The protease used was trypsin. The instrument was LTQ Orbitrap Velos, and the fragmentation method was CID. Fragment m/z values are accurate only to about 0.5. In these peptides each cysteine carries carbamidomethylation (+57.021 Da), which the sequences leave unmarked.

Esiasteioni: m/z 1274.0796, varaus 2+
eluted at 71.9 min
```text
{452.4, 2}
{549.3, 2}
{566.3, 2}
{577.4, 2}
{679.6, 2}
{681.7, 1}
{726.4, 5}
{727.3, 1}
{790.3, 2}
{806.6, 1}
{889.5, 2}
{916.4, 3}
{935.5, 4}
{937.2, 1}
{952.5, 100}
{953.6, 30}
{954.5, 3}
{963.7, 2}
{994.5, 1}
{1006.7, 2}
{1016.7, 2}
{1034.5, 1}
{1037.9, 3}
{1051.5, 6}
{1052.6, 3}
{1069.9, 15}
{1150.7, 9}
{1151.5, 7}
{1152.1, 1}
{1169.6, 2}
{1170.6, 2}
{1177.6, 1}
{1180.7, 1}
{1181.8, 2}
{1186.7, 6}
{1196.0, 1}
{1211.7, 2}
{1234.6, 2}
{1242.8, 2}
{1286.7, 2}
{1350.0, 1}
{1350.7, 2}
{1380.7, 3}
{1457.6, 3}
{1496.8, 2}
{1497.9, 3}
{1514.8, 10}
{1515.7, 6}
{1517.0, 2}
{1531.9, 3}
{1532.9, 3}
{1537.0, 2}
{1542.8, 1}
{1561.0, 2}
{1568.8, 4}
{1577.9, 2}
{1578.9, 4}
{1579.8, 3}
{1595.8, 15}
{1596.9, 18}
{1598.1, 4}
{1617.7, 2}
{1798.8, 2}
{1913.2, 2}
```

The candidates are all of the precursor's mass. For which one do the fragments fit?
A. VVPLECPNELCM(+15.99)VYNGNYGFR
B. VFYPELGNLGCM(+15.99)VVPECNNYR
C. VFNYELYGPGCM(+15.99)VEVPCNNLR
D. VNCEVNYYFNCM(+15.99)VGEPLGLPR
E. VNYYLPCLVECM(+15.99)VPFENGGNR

The answer is B.

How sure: secure
Interpreted peaks: 726.4 y5, 727.3 y5 isotope, 935.5 y7-NH3, 952.5 y7, 953.6 y7 isotope, 1016.7 b9-NH3, 1051.5 y8, 1052.6 y8 isotope, 1069.9 y18^2, 1150.7 y9, 1151.5 y9 isotope, 1380.7 b12-NH3, 1457.6 y11, 1496.8 b13, 1497.9 y12-NH3, 1514.8 y12, 1515.7 y12 isotope, 1577.9 b14-H2O, 1578.9 b14-NH3, 1579.8 b14-NH3 isotope, 1595.8 b14, 1596.9 b14 isotope, 1798.8 y15